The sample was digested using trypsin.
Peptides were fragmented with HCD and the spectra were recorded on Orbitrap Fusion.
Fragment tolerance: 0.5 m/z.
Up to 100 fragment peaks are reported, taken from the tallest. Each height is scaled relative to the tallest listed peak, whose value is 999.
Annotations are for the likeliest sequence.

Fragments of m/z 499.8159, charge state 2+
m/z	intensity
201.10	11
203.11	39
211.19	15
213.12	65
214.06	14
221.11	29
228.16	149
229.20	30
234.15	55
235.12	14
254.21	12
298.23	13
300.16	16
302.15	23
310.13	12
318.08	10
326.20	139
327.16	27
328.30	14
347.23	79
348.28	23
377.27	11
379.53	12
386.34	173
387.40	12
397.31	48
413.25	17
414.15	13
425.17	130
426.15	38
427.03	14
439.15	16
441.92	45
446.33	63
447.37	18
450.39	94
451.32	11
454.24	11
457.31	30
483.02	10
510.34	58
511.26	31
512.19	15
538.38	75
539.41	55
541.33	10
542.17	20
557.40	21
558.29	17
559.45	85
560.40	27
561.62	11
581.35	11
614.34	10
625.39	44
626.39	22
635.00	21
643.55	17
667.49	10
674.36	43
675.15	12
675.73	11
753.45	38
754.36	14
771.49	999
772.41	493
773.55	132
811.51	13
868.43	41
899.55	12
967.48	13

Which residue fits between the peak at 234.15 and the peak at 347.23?
The step is 113.08; leucine or isoleucine (L/I) has residue mass 113.08 and matches it.

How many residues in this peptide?
Length: 9 residues.

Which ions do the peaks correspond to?
234.15 y2 +SK, 347.23 y3 +L, 446.33 y4 +V, 559.45 y5 +I, 674.36 y6 +D, 771.49 y7 +P, 386.34 y7^2+, 450.39 y8^2+ +K, 228.16 b2 +VK, 753.45 y7-H2O, 447.37 y4 13C, 560.40 y5 13C, 754.36 y7-H2O 13C, 772.41 y7 13C

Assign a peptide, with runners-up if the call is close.
VKPDIVLSK 99%

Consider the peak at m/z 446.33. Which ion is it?
m/z 446.33: y4, the last 4 residues (VLSK), charge 1+.

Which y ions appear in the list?
y2, y3, y4, y5, y6, y7 and y8.

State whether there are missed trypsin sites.
There are none.

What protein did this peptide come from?
Phosphoinositide phosphatase SAC4 (SAC4, Q7XZU1), residues 314 to 322 (not unique: other genes encoding it, 2).